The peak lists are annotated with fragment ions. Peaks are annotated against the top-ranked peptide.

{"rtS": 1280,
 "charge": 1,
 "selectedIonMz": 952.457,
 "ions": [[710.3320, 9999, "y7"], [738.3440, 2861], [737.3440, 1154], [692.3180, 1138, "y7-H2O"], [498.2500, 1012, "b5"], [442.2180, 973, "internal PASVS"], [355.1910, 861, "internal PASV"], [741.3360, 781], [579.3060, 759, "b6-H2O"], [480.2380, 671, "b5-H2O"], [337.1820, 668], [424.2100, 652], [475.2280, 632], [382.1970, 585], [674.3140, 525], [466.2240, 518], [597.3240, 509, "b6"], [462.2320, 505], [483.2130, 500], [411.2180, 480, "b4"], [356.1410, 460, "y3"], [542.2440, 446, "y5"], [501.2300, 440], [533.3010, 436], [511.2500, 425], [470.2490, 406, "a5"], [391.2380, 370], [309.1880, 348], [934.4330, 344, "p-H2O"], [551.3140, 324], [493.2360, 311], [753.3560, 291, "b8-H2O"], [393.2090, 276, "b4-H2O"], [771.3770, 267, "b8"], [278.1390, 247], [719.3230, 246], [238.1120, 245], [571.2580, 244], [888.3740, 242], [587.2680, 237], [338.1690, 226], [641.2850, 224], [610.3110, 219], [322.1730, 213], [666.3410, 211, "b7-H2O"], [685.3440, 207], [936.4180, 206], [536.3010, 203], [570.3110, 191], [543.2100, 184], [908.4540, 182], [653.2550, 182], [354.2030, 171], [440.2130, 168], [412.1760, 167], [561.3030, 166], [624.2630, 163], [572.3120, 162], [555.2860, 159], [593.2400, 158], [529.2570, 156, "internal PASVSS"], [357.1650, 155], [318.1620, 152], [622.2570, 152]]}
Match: EIPASVSSY [near certain]
PTMs: none; Matched intensity: 52%; Cleavages seen: 5 of 8; Stretches of unproven order: E1-I2, P3-A4

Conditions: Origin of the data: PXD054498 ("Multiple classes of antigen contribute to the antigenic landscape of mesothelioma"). organism=Homo sapiens. Sample conditions: material: pleural effusion cells; clinical group: epithelioid malignant pleural mesothelioma; extract: HLA class I peptides (W6/32 immunoprecipitation). Protease treatment was omitted before the peptides were measured. Spectra were acquired on Bruker Daltonics timsTOF series.